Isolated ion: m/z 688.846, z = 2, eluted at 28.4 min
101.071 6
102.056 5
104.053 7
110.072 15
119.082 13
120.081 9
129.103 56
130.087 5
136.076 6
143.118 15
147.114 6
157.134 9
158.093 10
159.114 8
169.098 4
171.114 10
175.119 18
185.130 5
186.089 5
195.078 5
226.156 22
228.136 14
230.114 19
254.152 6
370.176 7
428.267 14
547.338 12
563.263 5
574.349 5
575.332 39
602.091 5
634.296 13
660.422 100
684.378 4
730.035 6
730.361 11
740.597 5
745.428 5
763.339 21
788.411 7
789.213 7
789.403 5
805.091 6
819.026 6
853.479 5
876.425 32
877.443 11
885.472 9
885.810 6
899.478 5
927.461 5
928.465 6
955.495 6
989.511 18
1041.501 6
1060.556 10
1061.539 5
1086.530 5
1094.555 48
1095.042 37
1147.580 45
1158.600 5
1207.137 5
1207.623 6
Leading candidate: TQSALLEAMQER (probable)
PTMs: none; Elemental formula: C56H97N17O21S; Monoisotopic mass: 1375.6766 Da; Cleavages seen: 8 of 11; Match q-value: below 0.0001; Protein match: MoxR-like ATPase (SAMN02745219_00196, A0A1M6ALU6); Order taken from the database: T1-Q2, M9-E11
Ions assigned: y10 (1147.580), y7 (876.425), y6 (763.339), b2 (230.114), y1 (175.119), y8 (989.511), y5 (634.296), y9 (1060.556), y1-NH3 (158.093), immonium M (104.053), b4-H2O (370.176), immonium Q (101.071), b9-H2O (927.461), y4 (563.263), immonium E (102.056)

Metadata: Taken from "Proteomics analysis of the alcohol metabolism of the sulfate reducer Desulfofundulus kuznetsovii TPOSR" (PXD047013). The sample was taken from Desulfofundulus sp. TPOSR. Recorded for this sample: strain: TPOSR (DSM 110707); genome: GCF_011393055.1; material: cells; treatment: lactate (20 mM) as electron donor; time: mid-exponential phase. Peptides were generated by digestion with trypsin. Run on Orbitrap Exploris 480, fragmented with HCD.